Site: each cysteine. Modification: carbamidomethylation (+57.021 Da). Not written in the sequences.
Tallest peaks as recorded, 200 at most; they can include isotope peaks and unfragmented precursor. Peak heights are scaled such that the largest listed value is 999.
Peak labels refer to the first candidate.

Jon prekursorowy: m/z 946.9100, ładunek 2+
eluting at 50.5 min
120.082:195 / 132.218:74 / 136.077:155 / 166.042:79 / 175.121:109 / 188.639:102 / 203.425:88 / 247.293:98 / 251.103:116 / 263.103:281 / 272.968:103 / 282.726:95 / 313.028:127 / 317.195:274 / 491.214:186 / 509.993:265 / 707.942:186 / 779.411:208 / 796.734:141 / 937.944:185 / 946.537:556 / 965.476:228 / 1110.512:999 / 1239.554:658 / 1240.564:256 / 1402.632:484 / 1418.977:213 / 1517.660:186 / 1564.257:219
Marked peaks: 175.121 [y1 +R], 317.195 [y3 +AA], 779.411 [y7], 1110.512 [y10 +SDE], 1239.554 [y11 +E], 1402.632 [y12 +Y], 1517.660 [y13 +D], 263.103 [b2 +FD], 491.214 [b4 +LD], 120.082 [imm(F)], 136.077 [imm(Y)], 1240.564 [y11 M+1]
Likeliest peptide: FDLDYESDEFTVDAAR - fairly high, 90%
Mods: none; Elemental formula: C83H117N19O32; Monoisotopic mass: 1891.8112 Da; Mass error: -3.0 ppm; Explained intensity: 58%; Backbone bonds with an ion: 8 of 15; Protein match: Histone-lysine N-methyltransferase SUV39H2 (SUV39H2, Q9H5I1); Location: 306-321; Neutral mass: 1891.805 Da

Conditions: Source organism: Homo sapiens. Fragmented by HCD.